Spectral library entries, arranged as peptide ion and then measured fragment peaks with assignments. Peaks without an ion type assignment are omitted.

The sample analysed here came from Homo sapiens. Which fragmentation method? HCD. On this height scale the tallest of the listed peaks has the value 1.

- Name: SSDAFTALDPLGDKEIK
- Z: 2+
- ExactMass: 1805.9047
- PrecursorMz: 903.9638
peak_mz	I(rel)	label
120.082	0.110	imm. F
129.103	0.034	y(1)-18
130.088	0.034	y(1)-17
147.114	0.043	y(1)
249.124	0.051	internal-FT
290.101	0.238	b(3)
361.138	0.293	b(4)
490.200	0.081	b(5)-18
511.290	0.092	internal-PLGDK
517.341	0.151	y(4)
650.370	0.096	y(12)^2+
662.284	0.157	b(7)-18
689.381	0.055	y(6)
793.373	0.076	b(8)
890.391	0.083	b(9)-18
899.525	1.000	y(8)
908.418	0.191	b(9)
1014.556	0.247	y(9)
1118.525	0.106	b(11)
1127.635	0.226	y(10)
1198.668	0.237	y(11)
1299.733	0.424	y(12)
1446.814	0.090	y(13)
$$$$
How sure: high

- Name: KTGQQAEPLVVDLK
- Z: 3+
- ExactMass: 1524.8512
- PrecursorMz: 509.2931
peak_mz	I(rel)	label
129.104	0.221	y(1)-18
147.114	0.081	y(1)
159.077	0.056	internal-TG
183.150	0.158	internal-PL-28
201.088	0.048	internal-AE
211.146	0.172	internal-PL
260.199	0.333	y(2)
299.155	0.051	b(6)-17^2+
307.670	0.067	b(6)^2+
310.214	0.073	internal-PLV
375.227	0.141	y(3)
392.256	0.399	y(7)^2+
415.230	0.058	b(4)
474.296	0.224	y(4)
524.312	0.218	internal-PLVVD
526.271	0.060	b(5)-17
543.293	0.199	b(5)
573.367	0.402	y(5)
597.300	0.072	b(6)-17
614.327	0.320	b(6)
686.452	0.154	y(6)
743.373	0.380	b(7)
783.502	1.000	y(7)
$$$$
How sure: high